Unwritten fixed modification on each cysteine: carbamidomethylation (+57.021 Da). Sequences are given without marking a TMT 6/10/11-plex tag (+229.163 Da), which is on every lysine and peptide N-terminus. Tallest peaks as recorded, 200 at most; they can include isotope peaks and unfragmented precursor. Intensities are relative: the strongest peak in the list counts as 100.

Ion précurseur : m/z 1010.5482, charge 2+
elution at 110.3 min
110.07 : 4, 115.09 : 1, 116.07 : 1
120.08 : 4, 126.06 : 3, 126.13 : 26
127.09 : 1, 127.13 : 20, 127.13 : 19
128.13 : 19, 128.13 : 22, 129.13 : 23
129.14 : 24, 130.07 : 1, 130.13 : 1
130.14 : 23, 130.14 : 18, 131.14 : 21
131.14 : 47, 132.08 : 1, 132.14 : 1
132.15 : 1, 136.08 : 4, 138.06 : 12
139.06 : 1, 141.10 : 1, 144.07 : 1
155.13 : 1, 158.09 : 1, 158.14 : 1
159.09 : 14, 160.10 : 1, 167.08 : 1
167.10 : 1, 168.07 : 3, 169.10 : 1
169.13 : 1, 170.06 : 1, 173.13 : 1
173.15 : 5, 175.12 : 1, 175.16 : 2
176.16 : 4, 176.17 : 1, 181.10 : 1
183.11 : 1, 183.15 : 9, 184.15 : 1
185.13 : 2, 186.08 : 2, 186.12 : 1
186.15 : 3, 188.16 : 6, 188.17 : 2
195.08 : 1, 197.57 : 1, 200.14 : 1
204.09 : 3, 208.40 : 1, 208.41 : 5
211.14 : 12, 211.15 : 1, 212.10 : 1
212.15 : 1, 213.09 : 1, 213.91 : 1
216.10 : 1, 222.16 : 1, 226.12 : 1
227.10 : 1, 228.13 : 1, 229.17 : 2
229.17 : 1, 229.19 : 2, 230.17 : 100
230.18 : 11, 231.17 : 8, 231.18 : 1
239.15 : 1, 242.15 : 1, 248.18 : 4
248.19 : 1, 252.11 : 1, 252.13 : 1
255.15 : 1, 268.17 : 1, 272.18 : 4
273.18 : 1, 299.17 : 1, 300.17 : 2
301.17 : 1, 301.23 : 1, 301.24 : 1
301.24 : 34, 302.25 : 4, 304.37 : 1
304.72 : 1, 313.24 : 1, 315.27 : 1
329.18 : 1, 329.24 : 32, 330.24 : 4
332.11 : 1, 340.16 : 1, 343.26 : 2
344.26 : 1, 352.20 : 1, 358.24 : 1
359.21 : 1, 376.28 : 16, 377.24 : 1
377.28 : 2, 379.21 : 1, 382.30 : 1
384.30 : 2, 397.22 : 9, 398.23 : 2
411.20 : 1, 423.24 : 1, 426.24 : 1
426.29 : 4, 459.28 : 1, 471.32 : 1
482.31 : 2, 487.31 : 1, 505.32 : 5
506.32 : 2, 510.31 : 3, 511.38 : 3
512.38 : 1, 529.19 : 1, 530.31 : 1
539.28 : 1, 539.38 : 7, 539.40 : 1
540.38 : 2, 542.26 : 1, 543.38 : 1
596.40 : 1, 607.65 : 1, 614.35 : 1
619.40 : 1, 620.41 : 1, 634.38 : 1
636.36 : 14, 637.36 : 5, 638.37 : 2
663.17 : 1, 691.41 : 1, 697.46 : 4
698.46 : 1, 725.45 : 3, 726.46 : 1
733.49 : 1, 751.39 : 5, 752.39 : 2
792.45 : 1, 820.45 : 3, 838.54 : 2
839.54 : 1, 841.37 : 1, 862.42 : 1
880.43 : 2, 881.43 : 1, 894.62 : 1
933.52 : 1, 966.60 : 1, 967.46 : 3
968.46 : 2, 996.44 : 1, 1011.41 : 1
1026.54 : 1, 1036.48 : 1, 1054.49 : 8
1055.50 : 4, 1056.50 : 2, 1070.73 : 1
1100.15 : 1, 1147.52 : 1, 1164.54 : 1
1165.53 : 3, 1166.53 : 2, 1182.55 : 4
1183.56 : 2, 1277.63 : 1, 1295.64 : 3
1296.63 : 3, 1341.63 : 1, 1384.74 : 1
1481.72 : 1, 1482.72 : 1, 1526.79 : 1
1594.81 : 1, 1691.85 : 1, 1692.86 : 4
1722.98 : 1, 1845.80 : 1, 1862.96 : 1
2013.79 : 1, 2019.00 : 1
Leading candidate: VPLWLQSSEDMEK, probability 99%
Formula: C85[13C]8H148N18[15N]2O27S
Matched intensity: 75%
Bond coverage: 12 of 12
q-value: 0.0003
Organism: Homo sapiens
Observed mass: 2019.082 Da
Explained peaks: 126.13 reporter ion, 127.13 reporter ion, 127.13 reporter ion, 128.13 reporter ion, 128.13 reporter ion, 129.13 reporter ion, 129.14 reporter ion, 130.13 reporter ion, 130.14 reporter ion, 130.14 reporter ion, 131.14 reporter ion, 131.14 reporter ion, 132.14 reporter ion M+1, 132.15 reporter ion M+1, 159.09 imm(W), 160.10 imm(W) M+1, 230.17 whole tag, 231.17 whole tag M+1, 301.24 a1, 302.25 a1 M+1, 329.18 LQS internal, 329.24 b1, 330.24 b1 M+1, 332.11 SED internal, 376.28 y1, 377.28 y1 M+1, 397.22 PLW internal, 398.23 PLW internal M+1, 426.29 b2, 487.31 y2-H2O, 505.32 y2, 506.32 y2 M+1, 510.31 PLWL internal, 511.38 a3, 512.38 a3 M+1, 539.38 b3, 540.38 b3 M+1, 636.36 y3, 637.36 y3 M+1, 638.37 PLWLQ internal, 697.46 a4, 698.46 a4 M+1, 725.45 b4, 726.46 b4 M+1, 751.39 y4, 752.39 y4 M+1, 838.54 b5, 839.54 b5 M+1, 862.42 y5-H2O, 880.43 y5, 881.43 y5 M+1, 966.60 b6, 967.46 y6, 968.46 y6 M+1, 1036.48 y7-H2O, 1054.49 y7, 1055.50 y7 M+1, 1056.50 y7 M+2, 1164.54 y8-H2O, 1165.53 y8-NH3, 1166.53 y8-NH3 M+1, 1182.55 y8, 1183.56 y8 M+1, 1277.63 y9-H2O, 1295.64 y9, 1296.63 y9 M+1, 1384.74 b10, 1481.72 y10, 1482.72 y10 M+1, 1594.81 y11, 1691.85 y12

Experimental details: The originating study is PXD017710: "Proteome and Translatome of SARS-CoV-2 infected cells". The origin of the sample is Homo sapiens. Recorded for this sample: run type: fraction series; material: cells; fraction: 5. The proteins underwent trypsin digestion. Mass spectrometer Q Exactive HF, fragmentation HCD.